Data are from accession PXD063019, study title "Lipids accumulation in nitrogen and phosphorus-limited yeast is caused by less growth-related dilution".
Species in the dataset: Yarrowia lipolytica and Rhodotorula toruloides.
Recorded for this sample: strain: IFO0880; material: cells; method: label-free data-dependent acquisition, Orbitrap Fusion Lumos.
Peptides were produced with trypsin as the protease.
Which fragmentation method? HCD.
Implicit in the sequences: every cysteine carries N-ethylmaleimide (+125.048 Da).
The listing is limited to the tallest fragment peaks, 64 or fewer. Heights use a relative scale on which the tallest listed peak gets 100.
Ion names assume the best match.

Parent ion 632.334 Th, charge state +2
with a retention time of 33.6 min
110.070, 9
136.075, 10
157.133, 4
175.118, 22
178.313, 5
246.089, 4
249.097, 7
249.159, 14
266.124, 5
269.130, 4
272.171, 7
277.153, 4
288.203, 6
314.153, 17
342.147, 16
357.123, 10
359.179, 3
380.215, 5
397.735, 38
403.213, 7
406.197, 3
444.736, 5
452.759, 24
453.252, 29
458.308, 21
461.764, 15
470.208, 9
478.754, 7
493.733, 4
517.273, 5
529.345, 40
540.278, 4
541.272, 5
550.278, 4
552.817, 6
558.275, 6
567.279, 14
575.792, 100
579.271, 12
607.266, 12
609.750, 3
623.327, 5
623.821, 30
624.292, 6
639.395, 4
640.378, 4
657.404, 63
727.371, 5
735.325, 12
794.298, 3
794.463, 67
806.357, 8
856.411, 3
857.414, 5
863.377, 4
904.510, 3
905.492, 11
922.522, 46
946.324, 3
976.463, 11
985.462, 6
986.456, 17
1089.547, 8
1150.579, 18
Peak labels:
y1 +R	175.118
y2 +I	288.203
y4 +GL	458.308
y5 +A	529.345
y6 +Q	657.404
y7 +H	794.463
y7 2+	397.735
y8 +Q	922.522
y8 2+	461.764
y9 +C	1150.579
y9 2+	575.792
b2 +IC	342.147
b3 +Q	470.208
b4 +H	607.266
b5 +Q	735.325
b6 +A	806.357
b7 +G	863.377
b8 +L	976.463
b9 +I	1089.547
y6-NH3	640.378
y8-NH3	905.492
y8-NH3 2+	453.252
y9-NH3 2+	567.279
a2	314.153
a4	579.271
precursor-H2O 2+	623.327
precursor-NH3 2+	623.821
internal-QH	266.124
internal-CQ	357.123
imm. H	110.070
Ranked matches:
* ICQHQAGLIR - very strong
Modifications: only the fixed ones
Molecular formula: C54H90N18O15S
Intensity explained: 76%
Bond coverage: 9 of 9
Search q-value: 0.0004
Protein match: FGENESH: predicted gene_6.216 protein (FGENESH: predicted gene_6.216, A0A061B553)
Position in protein: 23-32